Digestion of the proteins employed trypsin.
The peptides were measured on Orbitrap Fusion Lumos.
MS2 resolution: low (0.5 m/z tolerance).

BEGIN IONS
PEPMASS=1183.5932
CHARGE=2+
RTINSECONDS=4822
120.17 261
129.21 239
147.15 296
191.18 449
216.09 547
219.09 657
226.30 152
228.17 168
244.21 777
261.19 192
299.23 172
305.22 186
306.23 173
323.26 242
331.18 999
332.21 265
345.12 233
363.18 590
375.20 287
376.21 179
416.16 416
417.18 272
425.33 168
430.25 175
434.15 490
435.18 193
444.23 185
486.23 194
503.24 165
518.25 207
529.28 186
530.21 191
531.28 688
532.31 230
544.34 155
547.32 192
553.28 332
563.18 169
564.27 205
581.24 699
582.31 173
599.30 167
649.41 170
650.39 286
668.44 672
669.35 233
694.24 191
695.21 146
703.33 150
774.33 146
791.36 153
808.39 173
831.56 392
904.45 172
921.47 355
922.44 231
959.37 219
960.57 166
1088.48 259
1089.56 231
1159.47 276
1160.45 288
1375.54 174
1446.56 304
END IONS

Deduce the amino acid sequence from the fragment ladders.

The neutral mass calculated from the precursor m/z 1183.5932 and charge 2+ is 2365.172 Da.

y ladder as read from the C-terminus, with water plus a proton (19.018) as the base:
y1 147.15: +128.13 = K/Q
y2 244.21: +97.06 = P
y3 331.18: +86.97 = S
y4 444.23: +113.05 = L/I
y5 531.28: +87.05 = S
y6 668.44: +137.16 = H
y7 831.56: +163.12 = Y
y8 959.37: +127.81 = K/Q
y9 1088.48: +129.11 = E
y10 1159.47: +70.99 = A
Gap from the last y ion to MH+: 1206.71 = an unresolved gap

b series (read from the N-terminus; start 1.007, a proton):
b2 219.09: +218.08 = a mass that would fit A + F, or A + M(+15.99), or M + S
b4 434.15: +215.06 = a mass that would fit K/Q + S, or N + T
b5 581.24: +147.09 = F
b6 694.24: +113.00 = L/I
b7 808.39: +114.15 = N
b8 921.47: +113.08 = L/I

Joining the ladders at b 921.47 and y 1159.47: 286.25 = an unresolved gap

Together the steps give [gap 218.08][gap 215.06]FLNL[gap 286.25]AE(K/Q)YHSLSP(K/Q), with each open stretch written as its mass. Read L as L or I.

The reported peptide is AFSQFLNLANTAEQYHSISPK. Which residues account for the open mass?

Gap 218.08 -> AF (218.106)
Gap 215.06 -> SQ (215.091)
Gap 286.25 -> ANT (286.128)
The peptide's calculated mass is 2365.170 Da.

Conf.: high
Fragment annotation:
ion	m/z
y3	331.18
y2	244.21
b5	581.24
y5	531.28
y6	668.44
b2	219.09
b4	434.15
a2	191.18
b4-H2O	416.16
y7	831.56
b8	921.47
a5	553.28
y1	147.15
y6-H2O	650.39
y10	1159.47
imm. F	120.17
y9	1088.48
y6 M+1	669.35
b8 M+1	922.44
y5 M+1	532.31
y8	959.37
b5-NH3	564.27
b4 M+1	435.18
b6	694.24
y4	444.23
b7	808.39
b5 M+1	582.31
b8-NH3	904.45
b5-H2O	563.18
b7-NH3	791.36